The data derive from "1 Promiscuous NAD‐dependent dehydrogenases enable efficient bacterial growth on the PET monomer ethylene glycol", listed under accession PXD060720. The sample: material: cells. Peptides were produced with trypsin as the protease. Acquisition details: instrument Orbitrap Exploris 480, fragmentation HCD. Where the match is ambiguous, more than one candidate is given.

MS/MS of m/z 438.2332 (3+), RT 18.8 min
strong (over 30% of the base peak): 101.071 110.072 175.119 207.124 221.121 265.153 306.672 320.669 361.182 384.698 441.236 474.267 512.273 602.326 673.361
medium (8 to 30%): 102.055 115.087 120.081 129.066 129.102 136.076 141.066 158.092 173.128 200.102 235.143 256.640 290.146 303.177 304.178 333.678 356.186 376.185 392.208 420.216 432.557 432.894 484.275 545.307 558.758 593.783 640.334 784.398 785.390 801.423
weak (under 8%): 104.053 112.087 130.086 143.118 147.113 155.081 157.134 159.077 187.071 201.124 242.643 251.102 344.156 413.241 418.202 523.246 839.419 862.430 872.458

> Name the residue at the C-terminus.
Arginine, i.e. R.

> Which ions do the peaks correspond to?
  101.071 immonium Q
  110.072 immonium H
  112.087 immonium R-NH3
  120.081 immonium F
  129.066 internal-AG
  158.092 y1-NH3
  159.077 internal-AD-CO
  175.119 y1
  187.071 internal-AD
  200.102 internal-AQ
  221.121 b3^2
  256.640 b4^2
  290.146 y2
  304.178 b2
  320.669 b5^2
  344.156 y3-NH3
  356.186 b6^2
  361.182 y3
  376.185 b7-NH3^2
  384.698 b7^2
  392.208 y8-H2O^2
  413.241 a3
  420.216 b8^2
  432.557 precursor-NH3^3
  432.894 precursor-NH3^3 iso1
  441.236 b3
  474.267 y4
  484.275 a4
  512.273 b4
  545.307 y5
  602.326 y6
  640.334 b5
  673.361 y7
  784.398 y8-NH3
  801.423 y8
  839.419 b8
  872.458 y9

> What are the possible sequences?
1. RFHAQAGALADR (confidence 99%)

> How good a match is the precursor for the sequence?
Using the theoretical m/z of 438.2338, one obtains an error of -1.4 ppm.

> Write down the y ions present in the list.
y1, y2, y3, y4, y5, y6, y7, y8 and y9.

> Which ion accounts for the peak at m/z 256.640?
Assignment for m/z 256.640: b4^2, i.e. the first 4 residues (RFHA), charge 2+.

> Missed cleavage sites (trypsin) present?
1, after R1.